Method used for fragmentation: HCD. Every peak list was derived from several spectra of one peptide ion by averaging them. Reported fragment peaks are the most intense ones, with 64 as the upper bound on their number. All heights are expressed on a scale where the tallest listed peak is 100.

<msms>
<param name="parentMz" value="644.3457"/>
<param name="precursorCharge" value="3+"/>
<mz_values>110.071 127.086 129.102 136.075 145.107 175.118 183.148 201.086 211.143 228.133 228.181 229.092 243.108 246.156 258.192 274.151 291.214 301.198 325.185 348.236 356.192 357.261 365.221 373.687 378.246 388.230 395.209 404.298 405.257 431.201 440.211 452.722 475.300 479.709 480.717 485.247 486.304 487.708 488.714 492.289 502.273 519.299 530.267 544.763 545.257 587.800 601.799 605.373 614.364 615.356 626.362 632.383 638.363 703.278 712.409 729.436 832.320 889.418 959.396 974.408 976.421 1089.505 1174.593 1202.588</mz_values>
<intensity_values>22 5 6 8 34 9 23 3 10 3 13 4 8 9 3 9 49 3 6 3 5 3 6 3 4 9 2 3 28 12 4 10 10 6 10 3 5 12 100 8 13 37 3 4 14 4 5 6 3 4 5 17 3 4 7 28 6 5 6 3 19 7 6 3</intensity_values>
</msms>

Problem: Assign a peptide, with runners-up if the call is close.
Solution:
1. (itraq4)-EW(ox)NRDDLLPLNNK(itraq4) (near certain, 99%)

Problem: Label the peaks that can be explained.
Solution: y(1) 291.21, y(2) 405.26, y(3) 519.30, y(4) 632.38, y(5) 729.44, y(5) 2+ 365.22, b(1) 274.15, b(4) 2+ 373.69, b(5) 2+ 431.20, b(6) 976.42, b(6) 2+ 488.71, b(7) 1089.51, b(7) 2+ 545.26, b(8) 1202.59, b(8) 2+ 601.80, y(2)-NH3 388.23, y(3)-NH3 502.27, y(4)-H2O 614.36, y(4)-NH3 615.36, y(5)-NH3 712.41, b(6)-NH3 959.40, b(6)-H2O 2+ 479.71, a(1) 246.16, a(8) 1174.59, int(LP-CO) 183.15, int(LP) 211.14, int(LN) 228.13, int(NN) 229.09, int(PLN) 325.19, whole tag 145.11

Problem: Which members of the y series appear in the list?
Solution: y1, y2, y3, y4 and y5.

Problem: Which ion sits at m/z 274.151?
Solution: The annotation at m/z 274.151 is b(1), which stands for the first residue (E), charge 1+.

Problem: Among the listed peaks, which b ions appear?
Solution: b1, b4, b5, b6, b7 and b8.